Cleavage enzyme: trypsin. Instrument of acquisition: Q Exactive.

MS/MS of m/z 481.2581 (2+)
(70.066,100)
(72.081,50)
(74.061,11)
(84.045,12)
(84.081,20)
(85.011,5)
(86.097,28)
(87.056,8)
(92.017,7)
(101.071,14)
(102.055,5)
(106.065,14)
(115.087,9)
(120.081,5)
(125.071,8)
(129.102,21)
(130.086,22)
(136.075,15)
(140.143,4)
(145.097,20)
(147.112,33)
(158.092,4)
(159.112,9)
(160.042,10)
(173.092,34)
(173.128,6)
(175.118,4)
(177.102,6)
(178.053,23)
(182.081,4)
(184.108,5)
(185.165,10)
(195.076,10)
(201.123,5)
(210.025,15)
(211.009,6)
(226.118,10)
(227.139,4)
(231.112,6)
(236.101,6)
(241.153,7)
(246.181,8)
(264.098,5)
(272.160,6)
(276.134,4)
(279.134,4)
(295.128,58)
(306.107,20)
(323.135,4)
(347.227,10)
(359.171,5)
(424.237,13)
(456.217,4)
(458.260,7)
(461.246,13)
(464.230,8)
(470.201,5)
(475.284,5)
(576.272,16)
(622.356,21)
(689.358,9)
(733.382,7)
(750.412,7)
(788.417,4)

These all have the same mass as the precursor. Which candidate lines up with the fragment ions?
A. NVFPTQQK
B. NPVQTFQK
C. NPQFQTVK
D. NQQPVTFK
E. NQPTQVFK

Best fit: C

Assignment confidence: 0.99
Peaks accounted for:
- 70.066: Imm-P
- 72.081: Imm-V
- 147.112: y1
- 130.086: y1-NH3
- 129.102: y1-H2O
- 622.356: y5
- 84.081: Imm-K-NH3
- 101.071: Imm-Q
- 424.237: y7²⁺
- 84.045: Imm-Q-NH3
- 74.061: Imm-T
- 347.227: y3
- 195.076: b2-NH3
- 87.056: a1
- 246.181: y2
- 750.412: y6
- 458.260: y4-NH3
- 733.382: y6-NH3
- 475.284: y4
- 470.201: b4-NH3
- 120.081: Imm-F
- 184.108: a2
- 323.135: b3-NH3